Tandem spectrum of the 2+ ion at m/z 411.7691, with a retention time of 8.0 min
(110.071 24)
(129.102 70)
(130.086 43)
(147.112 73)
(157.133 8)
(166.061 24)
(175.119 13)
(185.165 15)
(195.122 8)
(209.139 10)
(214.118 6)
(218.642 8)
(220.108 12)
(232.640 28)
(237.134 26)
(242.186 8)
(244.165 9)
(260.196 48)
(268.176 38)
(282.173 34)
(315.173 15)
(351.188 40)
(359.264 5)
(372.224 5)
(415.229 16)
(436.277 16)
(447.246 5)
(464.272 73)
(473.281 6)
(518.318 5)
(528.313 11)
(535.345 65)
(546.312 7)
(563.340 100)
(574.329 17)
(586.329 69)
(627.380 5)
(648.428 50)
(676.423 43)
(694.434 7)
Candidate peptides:
1) RGHLVIK - 60%
2) RGHLVLK - 35%
Measured neutral mass: 821.524 Da
Peak annotations (first sequence): 110.071 imm. H | 129.102 y1-18 | 130.086 y1-17 | 147.112 y1 | 232.640 b4(2+) | 242.186 y2-18 | 260.196 y2 | 282.173 b5(2+) | 351.188 b3 | 359.264 y3 | 436.277 a4 | 447.246 b4-17 | 464.272 b4 | 535.345 a5 | 546.312 b5-17 | 563.340 b5 | 648.428 a6 | 676.423 b6

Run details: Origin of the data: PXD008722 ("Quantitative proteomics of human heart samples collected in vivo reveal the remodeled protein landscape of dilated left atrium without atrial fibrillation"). The origin of the sample is Homo sapiens. The sample: material: right atrium biopsy; clinical group: mitral valve regurgitation; fraction: 12. Proteins were subjected to digestion with trypsin. Precursors were fragmented using HCD; instrument: Q Exactive.